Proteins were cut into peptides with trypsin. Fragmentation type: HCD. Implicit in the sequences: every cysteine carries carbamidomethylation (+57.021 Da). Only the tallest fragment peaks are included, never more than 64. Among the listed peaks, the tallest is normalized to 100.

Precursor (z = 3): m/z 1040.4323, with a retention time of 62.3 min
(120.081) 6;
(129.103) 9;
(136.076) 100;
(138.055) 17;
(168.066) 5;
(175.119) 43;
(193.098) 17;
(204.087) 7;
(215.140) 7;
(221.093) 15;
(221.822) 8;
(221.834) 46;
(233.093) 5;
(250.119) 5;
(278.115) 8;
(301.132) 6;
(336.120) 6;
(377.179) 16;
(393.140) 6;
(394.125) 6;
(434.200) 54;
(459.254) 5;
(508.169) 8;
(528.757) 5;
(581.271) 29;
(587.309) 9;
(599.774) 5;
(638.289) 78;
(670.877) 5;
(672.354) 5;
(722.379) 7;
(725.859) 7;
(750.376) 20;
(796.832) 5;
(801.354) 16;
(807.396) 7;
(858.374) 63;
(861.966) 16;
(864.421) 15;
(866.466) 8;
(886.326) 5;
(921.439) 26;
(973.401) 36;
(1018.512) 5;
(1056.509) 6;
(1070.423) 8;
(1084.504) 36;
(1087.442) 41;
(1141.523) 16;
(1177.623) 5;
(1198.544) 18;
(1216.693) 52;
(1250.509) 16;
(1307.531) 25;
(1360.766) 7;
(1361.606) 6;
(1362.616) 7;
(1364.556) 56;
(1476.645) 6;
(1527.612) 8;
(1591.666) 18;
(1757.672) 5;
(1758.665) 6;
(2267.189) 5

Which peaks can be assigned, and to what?
m/z 175.12: y1
m/z 377.18: y3
m/z 434.20: y4
m/z 581.27: y5
m/z 638.29: y6
m/z 801.35: y7
m/z 858.37: y8
m/z 973.40: y9
m/z 1087.44: y10
m/z 1250.51: y11
m/z 1307.53: y12
m/z 1364.56: y13
m/z 1527.61: y14
m/z 1757.67: y16
m/z 1362.62: b13
m/z 796.83: b15++
m/z 1070.42: y10-NH3
m/z 193.10: int YG-CO
m/z 221.09: int YG
m/z 250.12: int YN-CO
m/z 278.12: int YN
m/z 336.12: int GYD
m/z 393.14: int YND
m/z 394.13: int YDD
m/z 120.08: imm F
m/z 136.08: imm Y
m/z 1758.67: y16 isotope

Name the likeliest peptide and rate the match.
M[Oxidation]RRGAYGGGYGGYDDYGGYNDGYGFGSDR
Est. probability: 90%

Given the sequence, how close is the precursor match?
The theoretical m/z is 1040.4252, which gives an error of +6.9 ppm.

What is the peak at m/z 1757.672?
At m/z 1757.672 the ion is y16, which denotes the last 16 residues (DDYGGYNDGYGFGSDR), charge 1+.

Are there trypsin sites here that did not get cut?
2, after R2 and R3.